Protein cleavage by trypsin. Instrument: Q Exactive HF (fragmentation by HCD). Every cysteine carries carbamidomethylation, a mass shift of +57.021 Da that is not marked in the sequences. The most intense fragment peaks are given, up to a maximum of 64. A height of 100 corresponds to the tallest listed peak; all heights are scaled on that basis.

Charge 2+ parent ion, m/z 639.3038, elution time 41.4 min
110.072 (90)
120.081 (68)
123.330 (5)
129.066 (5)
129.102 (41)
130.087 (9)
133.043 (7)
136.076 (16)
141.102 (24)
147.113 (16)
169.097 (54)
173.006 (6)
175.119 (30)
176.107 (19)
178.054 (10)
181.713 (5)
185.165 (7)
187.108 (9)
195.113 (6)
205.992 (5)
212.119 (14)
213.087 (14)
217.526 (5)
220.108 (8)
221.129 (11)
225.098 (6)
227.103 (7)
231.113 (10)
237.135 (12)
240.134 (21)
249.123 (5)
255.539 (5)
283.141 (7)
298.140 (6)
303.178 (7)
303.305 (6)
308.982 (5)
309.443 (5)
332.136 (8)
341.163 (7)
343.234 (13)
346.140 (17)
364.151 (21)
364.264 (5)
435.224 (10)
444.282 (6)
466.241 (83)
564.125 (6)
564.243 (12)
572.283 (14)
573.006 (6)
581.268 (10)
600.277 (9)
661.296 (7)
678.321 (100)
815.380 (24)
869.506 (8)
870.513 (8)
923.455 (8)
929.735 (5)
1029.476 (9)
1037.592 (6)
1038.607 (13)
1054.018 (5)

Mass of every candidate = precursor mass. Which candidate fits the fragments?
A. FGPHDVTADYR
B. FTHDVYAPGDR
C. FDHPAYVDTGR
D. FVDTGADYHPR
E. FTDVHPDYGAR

E (FTDVHPDYGAR).

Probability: 99%
Explained peaks: y1 at 175.119, y3 at 303.178, y4 at 466.241, y5 at 581.268, y6 at 678.321, y7 at 815.380, y9 at 1029.476, b2 at 249.123, b3 at 364.151, b5 at 600.277, y5-NH3 at 564.243, y6-NH3 at 661.296, b2-H2O at 231.113, b3-H2O at 346.140, a2 at 221.129, a5 at 572.283, internal GA at 129.066, internal PD at 213.087, internal VH at 237.135, immonium H at 110.072, immonium F at 120.081, immonium Y at 136.076